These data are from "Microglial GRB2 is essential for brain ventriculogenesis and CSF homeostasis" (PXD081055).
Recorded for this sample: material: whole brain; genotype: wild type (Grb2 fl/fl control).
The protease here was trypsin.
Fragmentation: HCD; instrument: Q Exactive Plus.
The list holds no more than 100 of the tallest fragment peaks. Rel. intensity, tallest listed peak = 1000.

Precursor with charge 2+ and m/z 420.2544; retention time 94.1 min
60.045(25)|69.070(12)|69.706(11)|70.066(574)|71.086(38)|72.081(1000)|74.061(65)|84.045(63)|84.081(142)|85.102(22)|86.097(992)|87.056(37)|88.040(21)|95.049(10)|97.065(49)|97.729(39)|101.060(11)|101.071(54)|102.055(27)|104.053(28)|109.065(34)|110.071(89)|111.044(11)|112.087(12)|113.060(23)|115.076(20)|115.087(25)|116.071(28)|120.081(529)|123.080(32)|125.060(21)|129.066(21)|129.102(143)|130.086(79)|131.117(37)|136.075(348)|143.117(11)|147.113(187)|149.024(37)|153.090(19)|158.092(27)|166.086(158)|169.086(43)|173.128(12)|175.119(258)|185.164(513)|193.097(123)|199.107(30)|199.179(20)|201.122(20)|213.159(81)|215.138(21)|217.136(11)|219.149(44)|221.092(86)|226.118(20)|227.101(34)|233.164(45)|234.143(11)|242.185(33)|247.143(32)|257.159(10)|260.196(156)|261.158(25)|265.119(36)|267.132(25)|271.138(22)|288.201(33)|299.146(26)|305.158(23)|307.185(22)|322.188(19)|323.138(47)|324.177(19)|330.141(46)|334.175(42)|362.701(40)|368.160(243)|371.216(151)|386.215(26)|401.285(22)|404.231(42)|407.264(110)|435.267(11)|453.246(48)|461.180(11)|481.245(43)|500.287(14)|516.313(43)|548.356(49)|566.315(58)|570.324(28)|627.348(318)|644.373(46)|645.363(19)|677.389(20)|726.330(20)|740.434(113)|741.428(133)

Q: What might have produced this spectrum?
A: VLGYFLK [very high, 99%]

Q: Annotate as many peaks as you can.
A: 72.081 -> imm(V) | 84.081 -> imm(K-NH3) | 86.097 -> imm(L/I) | 120.081 -> imm(F) | 129.102 -> y1-H2O | 130.086 -> y1-NH3 | 136.075 -> imm(Y) | 147.113 -> y1 | 185.164 -> a2 | 193.097 -> internal-GY-CO | 213.159 -> b2 | 221.092 -> internal-GY | 233.164 -> internal-FL-CO | 242.185 -> a3 | 260.196 -> y2 | 261.158 -> internal-FL | 334.175 -> internal-LGY | 368.160 -> internal-GYF | 407.264 -> y3 | 481.245 -> internal-LGYF | 570.324 -> y4 | 627.348 -> y5 | 740.434 -> y6

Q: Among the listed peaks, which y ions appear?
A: y1, y2, y3, y4, y5 and y6.

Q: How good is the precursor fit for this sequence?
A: The computed m/z is 420.2549; the error is therefore -1.2 ppm.

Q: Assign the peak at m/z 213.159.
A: The ion b2 gives the peak at m/z 213.159; it corresponds to the first 2 residues (VL), charge 1+.

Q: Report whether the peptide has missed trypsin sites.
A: The peptide contains none.